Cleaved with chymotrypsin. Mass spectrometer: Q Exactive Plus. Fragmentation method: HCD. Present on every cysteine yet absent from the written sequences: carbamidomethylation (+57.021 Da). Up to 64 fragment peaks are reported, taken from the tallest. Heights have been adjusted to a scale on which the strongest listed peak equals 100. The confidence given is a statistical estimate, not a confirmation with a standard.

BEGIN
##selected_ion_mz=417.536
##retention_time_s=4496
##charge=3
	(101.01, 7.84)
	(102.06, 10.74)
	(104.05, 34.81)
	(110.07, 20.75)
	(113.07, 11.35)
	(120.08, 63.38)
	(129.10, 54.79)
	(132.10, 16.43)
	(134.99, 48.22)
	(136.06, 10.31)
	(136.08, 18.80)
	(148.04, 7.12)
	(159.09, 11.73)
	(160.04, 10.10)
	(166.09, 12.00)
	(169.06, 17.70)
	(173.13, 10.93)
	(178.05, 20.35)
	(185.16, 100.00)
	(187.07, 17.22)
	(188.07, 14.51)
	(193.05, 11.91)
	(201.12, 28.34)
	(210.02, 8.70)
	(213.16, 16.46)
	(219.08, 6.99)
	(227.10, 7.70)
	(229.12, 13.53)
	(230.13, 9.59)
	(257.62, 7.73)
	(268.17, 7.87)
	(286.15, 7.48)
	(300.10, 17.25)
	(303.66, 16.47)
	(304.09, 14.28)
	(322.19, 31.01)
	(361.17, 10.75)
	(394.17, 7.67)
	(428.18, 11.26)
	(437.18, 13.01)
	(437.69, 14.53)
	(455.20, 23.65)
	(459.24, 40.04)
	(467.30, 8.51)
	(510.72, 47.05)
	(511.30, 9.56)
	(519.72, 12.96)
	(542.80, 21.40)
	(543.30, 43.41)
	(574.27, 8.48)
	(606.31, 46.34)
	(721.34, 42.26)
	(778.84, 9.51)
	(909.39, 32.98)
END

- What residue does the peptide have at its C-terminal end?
  Phenylalanine, symbol F.

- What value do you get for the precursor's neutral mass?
  Multiplying (m/z − 1.00728) by 3 gives a neutral mass of 1249.586 Da.

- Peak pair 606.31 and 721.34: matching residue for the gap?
  The gap comes to 115.03. The residue that fits is aspartate (D), residue mass 115.03.

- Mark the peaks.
  a2+ (185.16) | F immonium (120.08) | y8-H2O++ (510.72) | y4+ (606.31) | y5+ (721.34) | y3+ (459.24) | M immonium (104.05) | y7+ (909.39) | y2+ (322.19) | int. VE-CO (201.12) | y7++ (455.20) | H immonium (110.07) | int. EG-H2O (169.06) | int. EG (187.07) | y4++ (303.66) | b2+ (213.16) | int. GMD (304.09) | int. VE (229.12) | y8++ (519.72) | y1+ (166.09) | y5++ (361.17) | E immonium (102.06) | y3++ (230.13)

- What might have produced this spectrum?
  LVEGMDFHRF (confidence 99%)

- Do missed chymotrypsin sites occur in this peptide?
  Missed after L1 and F7; count 2.

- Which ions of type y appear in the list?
  y1, y2, y3, y4, y5, y7 and y8.